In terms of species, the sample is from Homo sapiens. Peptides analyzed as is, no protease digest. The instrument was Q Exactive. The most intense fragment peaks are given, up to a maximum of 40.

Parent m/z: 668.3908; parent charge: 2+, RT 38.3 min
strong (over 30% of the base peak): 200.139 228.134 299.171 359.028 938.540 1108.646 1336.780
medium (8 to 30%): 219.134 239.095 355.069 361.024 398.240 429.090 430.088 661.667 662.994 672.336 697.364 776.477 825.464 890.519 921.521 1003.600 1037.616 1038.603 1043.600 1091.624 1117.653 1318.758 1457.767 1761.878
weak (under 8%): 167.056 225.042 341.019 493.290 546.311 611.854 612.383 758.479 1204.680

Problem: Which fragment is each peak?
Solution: 219.134 = y2 | 697.364 = y6 | 825.464 = y7 | 938.540 = y8 | 1037.616 = y9 | 1108.646 = y10 | 228.134 = b2 | 299.171 = b3 | 398.240 = b4 | 776.477 = b7 | 890.519 = b8 | 1003.600 = b9 | 1117.653 = b10 | 1204.680 = b11 | 921.521 = y8-NH3 | 1091.624 = y10-NH3 | 546.311 = y10-NH3++ | 200.139 = a2 | 493.290 = int. LKHN

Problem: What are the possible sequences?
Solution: NIAVLKHNLNSL - very high

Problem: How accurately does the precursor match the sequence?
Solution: Theoretical m/z = 668.3908, thus error = 0.0 ppm.

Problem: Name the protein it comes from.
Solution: HLA class II histocompatibility antigen, DQ alpha 1 chain (HLA-DQA1, P01909), residues 87 to 98.